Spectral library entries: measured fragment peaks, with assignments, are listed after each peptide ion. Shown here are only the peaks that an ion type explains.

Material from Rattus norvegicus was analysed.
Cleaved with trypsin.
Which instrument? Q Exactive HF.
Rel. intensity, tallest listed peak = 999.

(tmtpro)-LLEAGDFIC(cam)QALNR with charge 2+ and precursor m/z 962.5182
120.081   215 <imm(F)>
175.119   89 <y(1)>
305.214   135 <cleaved tag>
390.304   89 <a(1)>
418.299   313 <b(1)>
531.383   78 <b(2)>
660.424   104 <b(3)>
703.467   45 <a(4)>
731.464   44 <b(4)>
903.511   127 <b(6)>
1021.525   319 <y(8)>
1050.580   76 <b(7)>
1163.664   68 <b(8)>
1193.574   99 <y(10)>
1264.611   190 <y(11)>
1393.655   138 <y(12)>
1506.737   222 <y(13)>
1924.026   999 <precursor>
Confidence: very high, 99%